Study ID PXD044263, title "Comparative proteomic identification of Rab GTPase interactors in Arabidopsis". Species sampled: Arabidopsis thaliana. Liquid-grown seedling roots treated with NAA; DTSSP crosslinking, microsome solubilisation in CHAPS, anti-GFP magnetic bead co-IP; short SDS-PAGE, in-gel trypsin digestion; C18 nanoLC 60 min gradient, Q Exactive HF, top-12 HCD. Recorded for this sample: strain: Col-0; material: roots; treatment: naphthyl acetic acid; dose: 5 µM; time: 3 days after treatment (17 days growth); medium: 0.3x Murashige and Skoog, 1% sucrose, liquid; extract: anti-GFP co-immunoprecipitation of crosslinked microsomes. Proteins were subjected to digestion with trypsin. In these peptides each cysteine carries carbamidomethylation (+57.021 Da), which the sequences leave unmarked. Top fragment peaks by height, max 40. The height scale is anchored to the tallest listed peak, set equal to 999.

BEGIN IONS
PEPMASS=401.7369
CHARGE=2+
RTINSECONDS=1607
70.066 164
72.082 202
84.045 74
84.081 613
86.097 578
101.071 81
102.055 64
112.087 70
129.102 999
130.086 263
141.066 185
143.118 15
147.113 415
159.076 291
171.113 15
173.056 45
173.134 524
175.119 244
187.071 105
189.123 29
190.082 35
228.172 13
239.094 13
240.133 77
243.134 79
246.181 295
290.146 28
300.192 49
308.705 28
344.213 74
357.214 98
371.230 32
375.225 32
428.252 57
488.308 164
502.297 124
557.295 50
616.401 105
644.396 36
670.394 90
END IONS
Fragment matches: 147.113 -> y(1); 246.181 -> y(2); 375.225 -> y(3); 488.308 -> y(4); 616.401 -> y(5); 308.705 -> y(5)^2; 187.071 -> b(2); 428.252 -> b(4); 557.295 -> b(5); 129.102 -> y(1)-H2O; 130.086 -> y(1)-NH3; 228.172 -> y(2)-H2O; 357.214 -> y(3)-H2O; 300.192 -> y(5)-NH3^2; 159.076 -> a(2); 243.134 -> IE internal; 371.230 -> EKI internal; 72.082 -> imm(V); 84.045 -> imm(E-H2O); 84.081 -> imm(K-NH3); 86.097 -> imm(L/I); 102.055 -> imm(E)
Match: GEKIEVK [99%]
Modifications: none | Calculated mass: 801.4596 Da | Bond coverage: 5 of 6 | Measured neutral mass: 801.459 Da | Residues whose order the peaks leave open: G1-E2